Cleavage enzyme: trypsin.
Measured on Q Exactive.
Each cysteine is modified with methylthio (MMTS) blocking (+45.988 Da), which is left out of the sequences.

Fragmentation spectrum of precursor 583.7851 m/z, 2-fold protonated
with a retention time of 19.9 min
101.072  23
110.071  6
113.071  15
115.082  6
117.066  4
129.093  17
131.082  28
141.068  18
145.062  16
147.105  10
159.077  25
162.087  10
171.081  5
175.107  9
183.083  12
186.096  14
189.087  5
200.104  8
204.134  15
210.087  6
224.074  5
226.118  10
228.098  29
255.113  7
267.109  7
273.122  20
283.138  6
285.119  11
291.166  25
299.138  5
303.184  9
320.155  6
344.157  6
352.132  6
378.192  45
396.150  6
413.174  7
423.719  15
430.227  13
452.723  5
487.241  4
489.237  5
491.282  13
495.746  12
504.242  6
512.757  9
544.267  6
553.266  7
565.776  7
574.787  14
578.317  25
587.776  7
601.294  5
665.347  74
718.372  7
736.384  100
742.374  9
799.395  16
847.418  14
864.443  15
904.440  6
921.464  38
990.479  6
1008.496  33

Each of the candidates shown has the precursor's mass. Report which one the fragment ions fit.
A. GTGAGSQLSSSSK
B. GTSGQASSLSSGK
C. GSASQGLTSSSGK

Chosen: B (GTSGQASSLSSGK).

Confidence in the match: almost certain, 99%
Fragment annotation: 204.134 is y2 +GK, 291.166 is y3 +S, 491.282 is y5 +LS, 578.317 is y6 +S, 665.347 is y7 +S, 736.384 is y8 +A, 864.443 is y9 +Q, 921.464 is y10 +G, 1008.496 is y11 +S, 159.077 is b2 +GT, 718.372 is y8-H2O, 847.418 is y9-NH3, 423.719 is y9-H2O++, 904.440 is y10-NH3, 452.723 is y10-NH3++, 990.479 is y11-H2O, 495.746 is y11-H2O++, 141.068 is b2-H2O, 228.098 is b3-H2O, 285.119 is b4-H2O, 413.174 is b5-H2O, 131.082 is a2, 574.787 is parent-H2O++, 117.066 is int(SG-CO), 145.062 is int(SG), 189.087 is int(TS), 200.104 is int(QA), 273.122 is int(SGQ), 344.157 is int(SGQA), 101.072 is immonium Q